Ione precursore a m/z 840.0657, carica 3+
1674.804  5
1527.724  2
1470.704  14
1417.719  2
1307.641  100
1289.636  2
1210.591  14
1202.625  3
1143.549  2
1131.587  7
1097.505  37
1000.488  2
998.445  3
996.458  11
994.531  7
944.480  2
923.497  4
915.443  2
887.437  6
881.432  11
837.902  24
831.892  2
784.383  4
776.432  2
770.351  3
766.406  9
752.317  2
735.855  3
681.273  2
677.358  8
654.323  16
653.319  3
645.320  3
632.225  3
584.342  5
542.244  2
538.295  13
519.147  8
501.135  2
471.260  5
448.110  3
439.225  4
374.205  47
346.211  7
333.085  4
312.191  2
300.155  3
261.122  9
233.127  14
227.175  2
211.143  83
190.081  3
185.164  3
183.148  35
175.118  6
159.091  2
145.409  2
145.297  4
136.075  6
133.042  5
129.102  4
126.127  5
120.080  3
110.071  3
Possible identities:
#1 DGC[Carbamidomethyl]DAIIVPC[Carbamidomethyl]NTAHAFVPYLER (prob. 99%)
Mods: carbamidomethylation on C3 and carbamidomethylation on C10 | Chemical formula: C110H168N30O34S2 | Calculated monoisotopic mass: 2517.1781 Da | Precursor mass error: -1.1 ppm | Intensity explained: 18% | Cleavages seen: 14 of 21
Annotated peaks:
- 110.071: Imm-H
- 120.080: Imm-F
- 133.042: Imm-C(cam)
- 136.075: Imm-Y
- 175.118: y1
- 333.085: b3
- 448.110: b4
- 501.135: b5-H2O
- 519.147: b5
- 632.225: b6
- 677.358: y5
- 776.432: y6
- 837.902: y14 2+
- 887.437: y15 2+
- 923.497: y7
- 994.531: y8
- 1131.587: y9
- 1202.625: y10
- 1417.719: y12
- 1674.804: y14

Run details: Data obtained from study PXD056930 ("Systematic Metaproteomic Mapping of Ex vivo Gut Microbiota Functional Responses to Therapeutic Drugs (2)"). Recorded for this sample: organism: human gut metagenome; material: feces (ex vivo cultured gut microbiota). The digest was prepared with trypsin. Measured on Orbitrap Exploris 480 (HCD).